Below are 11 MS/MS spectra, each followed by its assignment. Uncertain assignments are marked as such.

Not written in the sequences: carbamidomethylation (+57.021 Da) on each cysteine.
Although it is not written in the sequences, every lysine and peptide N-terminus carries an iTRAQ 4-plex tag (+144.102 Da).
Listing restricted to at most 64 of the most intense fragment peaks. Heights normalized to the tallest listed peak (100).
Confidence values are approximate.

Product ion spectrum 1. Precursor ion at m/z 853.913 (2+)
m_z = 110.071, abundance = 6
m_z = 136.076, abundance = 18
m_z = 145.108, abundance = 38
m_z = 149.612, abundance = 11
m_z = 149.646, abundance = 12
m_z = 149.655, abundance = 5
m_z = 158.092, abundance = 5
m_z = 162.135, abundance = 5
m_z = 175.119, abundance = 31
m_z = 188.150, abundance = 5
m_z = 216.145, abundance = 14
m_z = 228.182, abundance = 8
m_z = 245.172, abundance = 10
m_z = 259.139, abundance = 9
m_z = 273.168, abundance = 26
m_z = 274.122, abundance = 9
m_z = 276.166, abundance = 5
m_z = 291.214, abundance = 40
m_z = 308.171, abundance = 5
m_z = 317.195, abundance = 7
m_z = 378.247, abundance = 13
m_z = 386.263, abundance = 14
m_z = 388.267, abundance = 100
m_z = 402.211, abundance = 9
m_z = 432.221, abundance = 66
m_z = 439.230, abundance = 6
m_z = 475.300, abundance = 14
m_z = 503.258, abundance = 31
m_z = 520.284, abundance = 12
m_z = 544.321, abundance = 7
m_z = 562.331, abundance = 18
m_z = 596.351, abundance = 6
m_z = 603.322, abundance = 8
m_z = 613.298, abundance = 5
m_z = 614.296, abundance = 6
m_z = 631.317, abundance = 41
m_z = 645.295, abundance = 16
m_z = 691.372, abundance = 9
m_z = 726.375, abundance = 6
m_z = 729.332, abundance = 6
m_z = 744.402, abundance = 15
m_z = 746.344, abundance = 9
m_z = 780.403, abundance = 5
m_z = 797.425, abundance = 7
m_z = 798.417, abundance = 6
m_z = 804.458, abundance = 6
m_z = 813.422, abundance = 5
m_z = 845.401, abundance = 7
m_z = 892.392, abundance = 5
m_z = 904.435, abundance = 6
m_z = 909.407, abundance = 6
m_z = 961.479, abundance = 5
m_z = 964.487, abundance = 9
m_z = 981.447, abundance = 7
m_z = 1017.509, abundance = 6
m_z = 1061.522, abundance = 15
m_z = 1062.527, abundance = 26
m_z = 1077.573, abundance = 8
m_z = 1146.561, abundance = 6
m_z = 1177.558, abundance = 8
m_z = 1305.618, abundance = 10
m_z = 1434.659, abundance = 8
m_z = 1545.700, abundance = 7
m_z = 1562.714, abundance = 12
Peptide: no peptide assigned

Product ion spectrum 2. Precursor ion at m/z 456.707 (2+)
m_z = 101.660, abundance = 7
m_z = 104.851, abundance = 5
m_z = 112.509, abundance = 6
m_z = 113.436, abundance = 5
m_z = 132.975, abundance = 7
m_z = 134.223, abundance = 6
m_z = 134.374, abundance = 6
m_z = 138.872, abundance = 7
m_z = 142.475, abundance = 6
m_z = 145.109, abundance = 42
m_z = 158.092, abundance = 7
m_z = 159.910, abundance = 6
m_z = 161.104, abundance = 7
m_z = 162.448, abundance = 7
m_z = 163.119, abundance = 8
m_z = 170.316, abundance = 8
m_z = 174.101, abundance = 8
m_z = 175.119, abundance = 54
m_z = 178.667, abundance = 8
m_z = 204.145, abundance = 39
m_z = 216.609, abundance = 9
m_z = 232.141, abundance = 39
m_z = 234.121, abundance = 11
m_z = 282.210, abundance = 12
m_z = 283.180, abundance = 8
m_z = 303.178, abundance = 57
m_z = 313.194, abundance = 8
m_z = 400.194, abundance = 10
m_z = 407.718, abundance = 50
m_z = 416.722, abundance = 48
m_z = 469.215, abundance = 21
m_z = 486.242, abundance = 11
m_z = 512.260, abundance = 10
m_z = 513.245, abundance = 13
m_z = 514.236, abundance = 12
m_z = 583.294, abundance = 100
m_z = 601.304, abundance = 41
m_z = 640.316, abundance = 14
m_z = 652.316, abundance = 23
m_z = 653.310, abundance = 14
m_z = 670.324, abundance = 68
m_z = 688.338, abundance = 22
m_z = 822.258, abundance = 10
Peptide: unassigned

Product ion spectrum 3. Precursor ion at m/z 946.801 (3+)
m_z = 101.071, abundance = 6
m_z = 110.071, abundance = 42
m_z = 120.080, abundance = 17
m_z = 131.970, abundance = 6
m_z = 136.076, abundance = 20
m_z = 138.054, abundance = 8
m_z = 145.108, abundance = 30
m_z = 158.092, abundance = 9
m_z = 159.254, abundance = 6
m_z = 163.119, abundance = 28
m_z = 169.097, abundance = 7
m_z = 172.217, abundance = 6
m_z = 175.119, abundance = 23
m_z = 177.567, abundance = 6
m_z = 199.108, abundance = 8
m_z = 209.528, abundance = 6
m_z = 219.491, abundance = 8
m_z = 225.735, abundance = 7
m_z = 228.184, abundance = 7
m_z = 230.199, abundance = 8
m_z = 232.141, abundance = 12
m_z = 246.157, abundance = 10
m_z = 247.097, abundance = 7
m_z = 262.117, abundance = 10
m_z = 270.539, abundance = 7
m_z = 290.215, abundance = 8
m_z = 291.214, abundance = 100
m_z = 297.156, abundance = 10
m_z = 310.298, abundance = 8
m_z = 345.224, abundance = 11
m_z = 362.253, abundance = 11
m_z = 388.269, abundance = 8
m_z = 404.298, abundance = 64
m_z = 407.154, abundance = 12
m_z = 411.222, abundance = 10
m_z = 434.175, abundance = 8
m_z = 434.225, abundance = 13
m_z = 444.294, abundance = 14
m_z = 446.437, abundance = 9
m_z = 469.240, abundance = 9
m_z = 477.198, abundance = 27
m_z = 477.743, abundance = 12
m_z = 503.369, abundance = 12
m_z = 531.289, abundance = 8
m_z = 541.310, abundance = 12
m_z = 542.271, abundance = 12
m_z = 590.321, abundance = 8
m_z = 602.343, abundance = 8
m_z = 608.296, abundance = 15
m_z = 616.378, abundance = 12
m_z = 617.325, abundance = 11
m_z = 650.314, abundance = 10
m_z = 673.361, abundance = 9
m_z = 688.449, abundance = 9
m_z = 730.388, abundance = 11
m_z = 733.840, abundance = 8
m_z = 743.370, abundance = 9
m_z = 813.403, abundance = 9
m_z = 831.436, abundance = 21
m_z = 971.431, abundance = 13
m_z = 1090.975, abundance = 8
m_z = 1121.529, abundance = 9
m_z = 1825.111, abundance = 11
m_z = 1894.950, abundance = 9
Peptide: no reliable match

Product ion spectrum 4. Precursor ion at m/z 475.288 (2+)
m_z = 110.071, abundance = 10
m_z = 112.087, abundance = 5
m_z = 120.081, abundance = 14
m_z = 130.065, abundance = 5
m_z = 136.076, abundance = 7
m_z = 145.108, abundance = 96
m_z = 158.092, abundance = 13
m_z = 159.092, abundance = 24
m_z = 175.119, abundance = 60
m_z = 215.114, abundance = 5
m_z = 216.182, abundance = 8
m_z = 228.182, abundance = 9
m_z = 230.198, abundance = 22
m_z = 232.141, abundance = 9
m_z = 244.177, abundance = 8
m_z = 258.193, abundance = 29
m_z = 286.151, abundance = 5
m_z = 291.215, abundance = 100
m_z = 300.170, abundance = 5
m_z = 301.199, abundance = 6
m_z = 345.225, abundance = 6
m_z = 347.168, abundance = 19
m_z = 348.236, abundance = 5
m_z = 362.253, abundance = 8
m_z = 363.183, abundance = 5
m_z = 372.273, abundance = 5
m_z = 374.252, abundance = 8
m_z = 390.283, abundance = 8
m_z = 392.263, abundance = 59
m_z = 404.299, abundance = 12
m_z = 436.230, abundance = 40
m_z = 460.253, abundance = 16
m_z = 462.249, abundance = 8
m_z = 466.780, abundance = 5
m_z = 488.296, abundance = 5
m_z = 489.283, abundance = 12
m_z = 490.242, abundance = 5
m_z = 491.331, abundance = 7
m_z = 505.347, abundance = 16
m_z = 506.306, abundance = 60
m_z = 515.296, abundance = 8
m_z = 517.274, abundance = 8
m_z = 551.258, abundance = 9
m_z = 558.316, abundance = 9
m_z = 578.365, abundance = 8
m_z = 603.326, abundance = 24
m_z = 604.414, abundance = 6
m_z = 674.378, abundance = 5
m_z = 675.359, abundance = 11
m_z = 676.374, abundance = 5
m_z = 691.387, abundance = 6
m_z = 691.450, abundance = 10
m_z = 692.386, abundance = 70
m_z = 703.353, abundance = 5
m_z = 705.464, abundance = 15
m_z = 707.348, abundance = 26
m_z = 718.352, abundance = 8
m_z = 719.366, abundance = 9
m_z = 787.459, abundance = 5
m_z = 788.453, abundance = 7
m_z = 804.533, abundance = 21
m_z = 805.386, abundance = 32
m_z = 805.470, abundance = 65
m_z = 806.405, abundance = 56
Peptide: unknown

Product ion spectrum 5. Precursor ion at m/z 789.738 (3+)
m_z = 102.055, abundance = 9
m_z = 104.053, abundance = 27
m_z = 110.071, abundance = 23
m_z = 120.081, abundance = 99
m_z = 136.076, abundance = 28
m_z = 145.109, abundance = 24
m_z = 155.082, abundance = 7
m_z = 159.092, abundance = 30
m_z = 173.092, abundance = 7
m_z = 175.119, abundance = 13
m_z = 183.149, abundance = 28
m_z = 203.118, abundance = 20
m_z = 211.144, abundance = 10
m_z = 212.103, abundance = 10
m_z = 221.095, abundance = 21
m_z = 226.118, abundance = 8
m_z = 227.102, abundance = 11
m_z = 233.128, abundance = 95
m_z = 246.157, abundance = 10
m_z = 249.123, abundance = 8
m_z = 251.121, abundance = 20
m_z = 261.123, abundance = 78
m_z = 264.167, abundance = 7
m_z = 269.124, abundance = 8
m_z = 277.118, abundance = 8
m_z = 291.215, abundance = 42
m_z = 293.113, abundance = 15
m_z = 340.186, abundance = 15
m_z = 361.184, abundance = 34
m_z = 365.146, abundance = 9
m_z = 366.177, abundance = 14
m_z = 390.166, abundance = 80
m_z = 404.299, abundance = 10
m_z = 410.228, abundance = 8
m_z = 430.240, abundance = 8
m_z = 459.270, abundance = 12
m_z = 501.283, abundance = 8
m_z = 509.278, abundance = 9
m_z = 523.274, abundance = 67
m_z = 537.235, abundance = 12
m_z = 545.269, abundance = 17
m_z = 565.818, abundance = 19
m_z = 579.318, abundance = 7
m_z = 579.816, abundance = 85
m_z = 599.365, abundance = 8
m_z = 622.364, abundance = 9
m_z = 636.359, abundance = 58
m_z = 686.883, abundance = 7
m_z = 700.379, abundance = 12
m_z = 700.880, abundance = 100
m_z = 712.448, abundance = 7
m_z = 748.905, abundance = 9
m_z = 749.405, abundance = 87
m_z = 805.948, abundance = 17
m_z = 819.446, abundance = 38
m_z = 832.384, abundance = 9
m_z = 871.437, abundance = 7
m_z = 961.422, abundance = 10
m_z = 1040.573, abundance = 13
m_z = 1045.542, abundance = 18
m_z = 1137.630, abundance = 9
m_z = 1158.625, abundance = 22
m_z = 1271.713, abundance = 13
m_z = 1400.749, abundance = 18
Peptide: unassigned

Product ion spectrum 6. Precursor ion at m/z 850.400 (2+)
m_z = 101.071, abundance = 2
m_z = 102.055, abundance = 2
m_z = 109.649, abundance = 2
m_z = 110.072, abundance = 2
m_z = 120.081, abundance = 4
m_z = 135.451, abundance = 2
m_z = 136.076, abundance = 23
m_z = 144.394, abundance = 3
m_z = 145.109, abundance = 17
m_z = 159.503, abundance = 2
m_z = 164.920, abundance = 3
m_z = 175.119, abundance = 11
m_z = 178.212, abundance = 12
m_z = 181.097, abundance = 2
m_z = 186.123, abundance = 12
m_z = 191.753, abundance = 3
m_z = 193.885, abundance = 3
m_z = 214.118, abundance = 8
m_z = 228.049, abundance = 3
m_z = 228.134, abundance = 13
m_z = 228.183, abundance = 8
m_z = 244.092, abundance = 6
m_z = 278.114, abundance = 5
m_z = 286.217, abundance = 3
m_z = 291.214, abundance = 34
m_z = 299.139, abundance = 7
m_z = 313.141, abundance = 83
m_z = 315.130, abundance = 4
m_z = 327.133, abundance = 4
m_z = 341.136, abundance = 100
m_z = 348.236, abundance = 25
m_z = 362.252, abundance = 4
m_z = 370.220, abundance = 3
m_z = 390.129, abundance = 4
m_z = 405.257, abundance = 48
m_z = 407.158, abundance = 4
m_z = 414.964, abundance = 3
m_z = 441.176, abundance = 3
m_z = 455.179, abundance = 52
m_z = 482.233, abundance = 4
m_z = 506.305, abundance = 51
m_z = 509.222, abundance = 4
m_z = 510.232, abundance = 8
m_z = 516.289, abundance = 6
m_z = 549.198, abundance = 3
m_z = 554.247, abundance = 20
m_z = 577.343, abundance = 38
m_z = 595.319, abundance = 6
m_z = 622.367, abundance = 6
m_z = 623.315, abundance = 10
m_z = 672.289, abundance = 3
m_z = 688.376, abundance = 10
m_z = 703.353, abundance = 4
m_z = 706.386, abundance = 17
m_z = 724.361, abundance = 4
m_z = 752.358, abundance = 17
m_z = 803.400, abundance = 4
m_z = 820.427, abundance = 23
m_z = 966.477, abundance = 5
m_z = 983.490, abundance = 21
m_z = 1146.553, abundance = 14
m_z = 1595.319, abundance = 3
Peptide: none found

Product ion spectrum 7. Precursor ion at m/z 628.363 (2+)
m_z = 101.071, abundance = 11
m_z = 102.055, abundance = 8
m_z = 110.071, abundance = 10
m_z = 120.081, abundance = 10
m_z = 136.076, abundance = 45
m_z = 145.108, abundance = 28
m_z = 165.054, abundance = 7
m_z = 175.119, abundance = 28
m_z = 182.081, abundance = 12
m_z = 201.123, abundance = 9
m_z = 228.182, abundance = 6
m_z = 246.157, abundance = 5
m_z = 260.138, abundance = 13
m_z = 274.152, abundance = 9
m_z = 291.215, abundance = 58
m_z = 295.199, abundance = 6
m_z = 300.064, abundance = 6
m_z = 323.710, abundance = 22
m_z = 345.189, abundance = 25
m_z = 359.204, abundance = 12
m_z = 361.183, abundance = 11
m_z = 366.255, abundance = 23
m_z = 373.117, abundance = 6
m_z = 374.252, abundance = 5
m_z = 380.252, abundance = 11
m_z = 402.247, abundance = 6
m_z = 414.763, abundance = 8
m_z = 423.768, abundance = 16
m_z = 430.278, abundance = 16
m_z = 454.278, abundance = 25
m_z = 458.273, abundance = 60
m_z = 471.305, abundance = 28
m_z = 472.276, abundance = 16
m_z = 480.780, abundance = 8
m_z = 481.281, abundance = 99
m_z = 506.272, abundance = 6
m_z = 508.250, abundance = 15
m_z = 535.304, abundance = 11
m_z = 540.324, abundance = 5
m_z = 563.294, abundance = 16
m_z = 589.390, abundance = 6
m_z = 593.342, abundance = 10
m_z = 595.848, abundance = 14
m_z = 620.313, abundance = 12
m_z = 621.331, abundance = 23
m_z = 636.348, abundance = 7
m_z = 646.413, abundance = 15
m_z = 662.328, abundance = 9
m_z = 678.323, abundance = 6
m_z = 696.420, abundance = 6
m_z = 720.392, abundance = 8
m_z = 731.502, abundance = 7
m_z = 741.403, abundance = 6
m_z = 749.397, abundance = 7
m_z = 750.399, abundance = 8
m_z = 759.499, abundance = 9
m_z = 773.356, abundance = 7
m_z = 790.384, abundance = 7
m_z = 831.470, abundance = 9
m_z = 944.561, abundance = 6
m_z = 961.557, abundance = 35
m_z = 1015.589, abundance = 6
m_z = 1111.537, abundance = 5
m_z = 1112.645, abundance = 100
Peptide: KTAGLSDLY (low, 60%)
What each peak is:
immonium Y: 136.08
tag ion: 145.11
y1: 182.08
b4²⁺: 323.71
b5²⁺: 380.25
b6-H2O²⁺: 414.76
b6²⁺: 423.77
b7-H2O²⁺: 472.28
b7²⁺: 481.28
b3: 589.39
b4: 646.41
a5: 731.50
b5: 759.50
b7: 961.56

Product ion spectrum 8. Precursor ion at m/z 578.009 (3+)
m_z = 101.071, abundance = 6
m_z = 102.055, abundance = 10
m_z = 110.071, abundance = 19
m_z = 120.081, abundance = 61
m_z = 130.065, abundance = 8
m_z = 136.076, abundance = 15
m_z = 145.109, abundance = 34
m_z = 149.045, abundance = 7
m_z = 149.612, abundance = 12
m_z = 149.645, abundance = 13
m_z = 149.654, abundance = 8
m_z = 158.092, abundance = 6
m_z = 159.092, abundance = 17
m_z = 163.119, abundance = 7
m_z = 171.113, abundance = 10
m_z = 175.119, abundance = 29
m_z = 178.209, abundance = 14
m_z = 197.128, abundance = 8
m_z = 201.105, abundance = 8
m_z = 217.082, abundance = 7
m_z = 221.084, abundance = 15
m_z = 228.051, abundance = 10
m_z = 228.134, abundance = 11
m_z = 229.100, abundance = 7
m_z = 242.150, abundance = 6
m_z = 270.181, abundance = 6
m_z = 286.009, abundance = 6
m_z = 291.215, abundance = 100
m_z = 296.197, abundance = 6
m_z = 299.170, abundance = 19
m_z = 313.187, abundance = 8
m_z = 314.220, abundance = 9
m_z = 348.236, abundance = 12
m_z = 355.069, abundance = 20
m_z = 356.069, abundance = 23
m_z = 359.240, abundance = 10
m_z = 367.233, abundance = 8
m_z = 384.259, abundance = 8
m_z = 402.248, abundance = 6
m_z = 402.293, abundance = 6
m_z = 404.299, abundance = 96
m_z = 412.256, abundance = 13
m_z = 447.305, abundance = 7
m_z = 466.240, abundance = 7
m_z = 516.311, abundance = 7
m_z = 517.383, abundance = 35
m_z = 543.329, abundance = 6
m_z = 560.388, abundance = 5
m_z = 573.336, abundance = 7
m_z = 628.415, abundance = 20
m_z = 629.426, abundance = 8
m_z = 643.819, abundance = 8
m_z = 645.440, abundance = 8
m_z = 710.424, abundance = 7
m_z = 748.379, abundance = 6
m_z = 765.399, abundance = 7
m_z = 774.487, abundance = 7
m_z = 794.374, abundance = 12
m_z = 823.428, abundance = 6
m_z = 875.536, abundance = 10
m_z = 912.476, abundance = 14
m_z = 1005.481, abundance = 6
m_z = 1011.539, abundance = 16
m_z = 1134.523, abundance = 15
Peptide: no confident match

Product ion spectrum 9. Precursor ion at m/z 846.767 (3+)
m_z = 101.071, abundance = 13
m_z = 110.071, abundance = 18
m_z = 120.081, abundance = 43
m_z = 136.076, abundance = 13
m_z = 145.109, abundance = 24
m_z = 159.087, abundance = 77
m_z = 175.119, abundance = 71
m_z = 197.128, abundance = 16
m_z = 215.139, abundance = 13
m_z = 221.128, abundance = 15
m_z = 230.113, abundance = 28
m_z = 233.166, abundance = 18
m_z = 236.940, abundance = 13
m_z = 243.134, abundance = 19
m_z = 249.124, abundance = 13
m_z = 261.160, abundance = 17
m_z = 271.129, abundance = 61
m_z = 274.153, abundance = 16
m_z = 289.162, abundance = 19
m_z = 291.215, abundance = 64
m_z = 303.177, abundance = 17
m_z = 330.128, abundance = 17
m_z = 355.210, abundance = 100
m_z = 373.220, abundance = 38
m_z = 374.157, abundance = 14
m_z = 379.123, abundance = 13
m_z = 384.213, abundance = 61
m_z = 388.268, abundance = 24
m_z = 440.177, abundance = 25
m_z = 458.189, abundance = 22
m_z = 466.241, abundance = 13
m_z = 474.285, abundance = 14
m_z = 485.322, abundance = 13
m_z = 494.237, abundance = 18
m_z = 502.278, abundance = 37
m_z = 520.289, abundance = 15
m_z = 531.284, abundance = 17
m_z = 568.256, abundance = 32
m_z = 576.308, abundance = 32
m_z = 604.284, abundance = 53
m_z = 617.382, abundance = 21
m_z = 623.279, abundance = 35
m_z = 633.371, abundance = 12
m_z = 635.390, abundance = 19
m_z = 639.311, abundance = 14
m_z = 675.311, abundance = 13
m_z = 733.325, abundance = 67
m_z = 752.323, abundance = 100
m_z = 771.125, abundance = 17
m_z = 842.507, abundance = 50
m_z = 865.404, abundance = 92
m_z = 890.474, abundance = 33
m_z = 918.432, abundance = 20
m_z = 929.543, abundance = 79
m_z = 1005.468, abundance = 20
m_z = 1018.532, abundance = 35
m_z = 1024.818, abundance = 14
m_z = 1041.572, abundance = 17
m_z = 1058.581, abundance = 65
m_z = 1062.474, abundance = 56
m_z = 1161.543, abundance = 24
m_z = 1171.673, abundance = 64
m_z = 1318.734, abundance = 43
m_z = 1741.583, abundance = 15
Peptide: DAYEELLTQAEIQSNISTVNR (fairly high, 90%)
Mods: only the fixed ones
Molecular formula: C105[13C]3H176N29[15N]O40
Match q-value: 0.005
Organism: Mus musculus
What each peak is:
immonium Q: 101.07
immonium Y: 136.08
tag ion: 145.11
y1: 175.12
y2: 289.16
a2: 303.18
a3: 466.24
b3: 494.24
y5: 576.31
b4: 623.28
b5: 752.32
b6: 865.40
y8: 890.47
y9: 1018.53

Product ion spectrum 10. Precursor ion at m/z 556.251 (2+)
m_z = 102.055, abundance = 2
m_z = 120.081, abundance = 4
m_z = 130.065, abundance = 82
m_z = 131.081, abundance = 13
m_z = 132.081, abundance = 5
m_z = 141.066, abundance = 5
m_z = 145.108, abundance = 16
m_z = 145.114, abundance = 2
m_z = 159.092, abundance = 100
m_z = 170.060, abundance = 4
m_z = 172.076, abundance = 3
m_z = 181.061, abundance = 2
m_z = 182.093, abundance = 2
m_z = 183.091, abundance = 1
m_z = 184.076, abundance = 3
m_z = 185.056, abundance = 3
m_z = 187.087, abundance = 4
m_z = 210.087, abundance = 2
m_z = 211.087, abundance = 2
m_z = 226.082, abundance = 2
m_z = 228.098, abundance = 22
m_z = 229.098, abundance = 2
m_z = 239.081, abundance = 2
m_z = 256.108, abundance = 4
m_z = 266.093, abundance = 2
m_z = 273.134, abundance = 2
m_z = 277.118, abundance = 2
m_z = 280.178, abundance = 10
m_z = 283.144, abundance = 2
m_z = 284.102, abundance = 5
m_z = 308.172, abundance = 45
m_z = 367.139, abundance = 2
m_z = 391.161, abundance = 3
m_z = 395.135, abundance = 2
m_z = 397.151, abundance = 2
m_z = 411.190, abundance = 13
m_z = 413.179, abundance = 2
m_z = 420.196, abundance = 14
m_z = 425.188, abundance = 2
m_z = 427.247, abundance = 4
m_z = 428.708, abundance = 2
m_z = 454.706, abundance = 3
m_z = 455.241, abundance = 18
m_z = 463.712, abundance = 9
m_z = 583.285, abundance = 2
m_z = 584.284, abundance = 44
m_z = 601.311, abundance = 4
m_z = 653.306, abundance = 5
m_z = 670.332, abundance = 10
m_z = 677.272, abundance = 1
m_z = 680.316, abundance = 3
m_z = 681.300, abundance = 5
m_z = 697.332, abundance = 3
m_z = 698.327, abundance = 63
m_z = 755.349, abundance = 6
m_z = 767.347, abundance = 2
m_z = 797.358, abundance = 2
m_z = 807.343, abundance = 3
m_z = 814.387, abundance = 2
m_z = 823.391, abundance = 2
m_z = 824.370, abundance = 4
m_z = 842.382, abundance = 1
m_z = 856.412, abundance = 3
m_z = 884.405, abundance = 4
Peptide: no confident match

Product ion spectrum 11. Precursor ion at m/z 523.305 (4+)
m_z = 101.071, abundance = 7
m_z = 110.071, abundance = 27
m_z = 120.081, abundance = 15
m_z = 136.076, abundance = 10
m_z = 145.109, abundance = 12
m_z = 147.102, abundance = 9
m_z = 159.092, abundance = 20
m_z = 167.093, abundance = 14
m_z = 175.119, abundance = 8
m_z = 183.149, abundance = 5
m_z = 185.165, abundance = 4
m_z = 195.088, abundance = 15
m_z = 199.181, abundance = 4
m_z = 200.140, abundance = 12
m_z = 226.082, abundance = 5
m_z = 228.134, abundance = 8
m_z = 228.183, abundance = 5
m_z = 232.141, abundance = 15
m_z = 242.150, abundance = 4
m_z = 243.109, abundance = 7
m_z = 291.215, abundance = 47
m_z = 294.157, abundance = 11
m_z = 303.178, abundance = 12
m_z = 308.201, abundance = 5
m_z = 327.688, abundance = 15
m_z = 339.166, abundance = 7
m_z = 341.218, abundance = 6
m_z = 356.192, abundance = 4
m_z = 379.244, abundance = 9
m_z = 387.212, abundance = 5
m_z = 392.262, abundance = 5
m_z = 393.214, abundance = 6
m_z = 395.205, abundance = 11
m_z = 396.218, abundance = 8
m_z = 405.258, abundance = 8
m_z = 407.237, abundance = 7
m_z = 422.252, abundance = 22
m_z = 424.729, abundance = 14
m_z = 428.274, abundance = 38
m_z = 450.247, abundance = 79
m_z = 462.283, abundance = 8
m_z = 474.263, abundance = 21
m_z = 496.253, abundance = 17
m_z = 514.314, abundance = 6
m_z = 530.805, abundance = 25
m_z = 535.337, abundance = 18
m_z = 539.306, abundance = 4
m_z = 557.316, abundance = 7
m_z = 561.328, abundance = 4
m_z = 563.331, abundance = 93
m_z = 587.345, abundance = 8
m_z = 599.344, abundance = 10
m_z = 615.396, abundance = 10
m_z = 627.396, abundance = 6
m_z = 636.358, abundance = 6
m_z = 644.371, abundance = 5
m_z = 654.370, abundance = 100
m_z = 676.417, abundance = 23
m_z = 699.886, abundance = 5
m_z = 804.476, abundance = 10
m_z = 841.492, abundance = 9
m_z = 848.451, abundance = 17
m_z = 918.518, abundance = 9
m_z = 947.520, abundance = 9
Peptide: unidentified

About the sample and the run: Source organism: Mus musculus. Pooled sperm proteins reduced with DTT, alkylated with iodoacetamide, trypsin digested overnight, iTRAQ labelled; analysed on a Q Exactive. Recorded for this sample: material: sperm; itraq mix: Cmtm4 knockout and wild type. The sample was digested using trypsin. The experiment used Q Exactive as its mass spectrometer.